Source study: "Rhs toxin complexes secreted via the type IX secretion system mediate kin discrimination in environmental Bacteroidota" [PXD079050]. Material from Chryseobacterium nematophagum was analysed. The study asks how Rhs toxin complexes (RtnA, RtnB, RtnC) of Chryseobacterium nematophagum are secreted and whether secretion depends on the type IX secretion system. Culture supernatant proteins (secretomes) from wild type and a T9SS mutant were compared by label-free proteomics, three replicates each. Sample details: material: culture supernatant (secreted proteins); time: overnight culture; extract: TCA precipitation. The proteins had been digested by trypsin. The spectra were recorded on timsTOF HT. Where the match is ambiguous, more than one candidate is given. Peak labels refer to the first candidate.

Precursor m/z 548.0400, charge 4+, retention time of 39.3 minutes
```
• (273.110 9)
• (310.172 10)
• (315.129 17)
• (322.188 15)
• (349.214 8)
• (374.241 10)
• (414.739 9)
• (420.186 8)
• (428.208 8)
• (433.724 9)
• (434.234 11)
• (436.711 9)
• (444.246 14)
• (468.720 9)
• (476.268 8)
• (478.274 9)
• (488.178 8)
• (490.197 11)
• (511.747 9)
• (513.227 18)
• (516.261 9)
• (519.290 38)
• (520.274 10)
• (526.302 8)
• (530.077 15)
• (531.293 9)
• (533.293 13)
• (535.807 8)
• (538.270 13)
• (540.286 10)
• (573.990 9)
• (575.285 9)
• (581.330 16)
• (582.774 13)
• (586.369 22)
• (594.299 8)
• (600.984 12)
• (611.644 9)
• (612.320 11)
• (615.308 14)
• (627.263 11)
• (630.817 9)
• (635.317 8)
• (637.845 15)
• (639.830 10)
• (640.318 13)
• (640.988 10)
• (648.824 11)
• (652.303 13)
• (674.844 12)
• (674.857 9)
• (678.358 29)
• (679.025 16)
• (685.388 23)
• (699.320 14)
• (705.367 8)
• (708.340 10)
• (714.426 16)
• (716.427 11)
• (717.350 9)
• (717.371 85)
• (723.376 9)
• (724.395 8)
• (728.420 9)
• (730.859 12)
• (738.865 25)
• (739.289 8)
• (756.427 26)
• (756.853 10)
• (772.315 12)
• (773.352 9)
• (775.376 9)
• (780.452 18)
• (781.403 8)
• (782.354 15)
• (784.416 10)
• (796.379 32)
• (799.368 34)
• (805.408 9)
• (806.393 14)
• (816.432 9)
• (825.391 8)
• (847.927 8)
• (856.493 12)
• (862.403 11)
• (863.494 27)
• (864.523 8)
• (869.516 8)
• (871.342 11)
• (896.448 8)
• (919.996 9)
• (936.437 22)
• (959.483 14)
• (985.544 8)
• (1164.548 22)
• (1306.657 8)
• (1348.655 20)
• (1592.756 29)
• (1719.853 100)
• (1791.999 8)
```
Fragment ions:
y2 +YK 310.172
y4 +NN 538.270
y5 +N 652.303
y6 +F 799.368
y7 +H 936.437
y7++ 468.720
y9 +VE 1164.548
y9++ 582.774
y11 +AI 1348.655
y11++ 674.844
y12++ +Q 738.865
y13++ +D 796.379
y14 +K 1719.853
y15+++ +I 611.644
y17+++ +LS 678.358
y6-NH3 782.354
int(DQA) 315.129
int(SIKD) 444.246
Top candidate: GVLSIKDQAIVEHFNNNYK, 0.99
Precursor mass error: +1.5 ppm
Explained intensity: 29%
Backbone bonds with an ion: 12 of 18
Observed mass: 2188.131 Da